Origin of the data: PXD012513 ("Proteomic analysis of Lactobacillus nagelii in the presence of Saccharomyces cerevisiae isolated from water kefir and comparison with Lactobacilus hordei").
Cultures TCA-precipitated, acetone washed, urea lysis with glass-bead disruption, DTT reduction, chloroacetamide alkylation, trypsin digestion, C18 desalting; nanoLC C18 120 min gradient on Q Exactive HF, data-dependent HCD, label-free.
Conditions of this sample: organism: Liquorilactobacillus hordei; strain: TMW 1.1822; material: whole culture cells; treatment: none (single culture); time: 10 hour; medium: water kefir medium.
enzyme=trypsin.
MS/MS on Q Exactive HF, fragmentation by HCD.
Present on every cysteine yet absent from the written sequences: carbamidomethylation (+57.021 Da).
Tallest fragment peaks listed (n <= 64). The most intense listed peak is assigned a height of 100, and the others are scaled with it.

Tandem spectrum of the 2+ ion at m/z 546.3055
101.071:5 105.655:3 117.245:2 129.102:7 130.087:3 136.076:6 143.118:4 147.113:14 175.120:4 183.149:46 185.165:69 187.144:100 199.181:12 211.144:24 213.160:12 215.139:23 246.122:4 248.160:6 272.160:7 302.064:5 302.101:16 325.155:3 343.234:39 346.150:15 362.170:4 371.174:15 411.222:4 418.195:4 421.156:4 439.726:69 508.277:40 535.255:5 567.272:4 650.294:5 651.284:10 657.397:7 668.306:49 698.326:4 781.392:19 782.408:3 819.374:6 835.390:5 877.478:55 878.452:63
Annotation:
147.11	y1
248.16	y2
411.22	y3
508.28	y4
668.31	y5
781.39	y6
439.73	y7^2
213.16	b2
129.10	y1-H2O
130.09	y1-NH3
650.29	y5-H2O
651.28	y5-NH3
185.17	a2
183.15	int IP-CO
211.14	int IP
362.17	int PYT
371.17	int PIC
421.16	int CPY
136.08	Y immonium
Potential peptides:
- VIPICPYTK with an M+1 precursor - 90%
Modified residues: only the fixed ones
Calculated monoisotopic mass: 1089.5893 Da
Matched intensity: 51%
Backbone bonds with an ion: 7 of 8
Observed mass: 1090.596 Da (M+1 peak)
Residues whose order the peaks leave open: V1-I2
Probable second peptide in the scan: TLGYSNIPVK, 2+, precursor 546.31. Ions: b2 215.14, b3 272.16, y3 343.23, y6 657.40, y8 877.48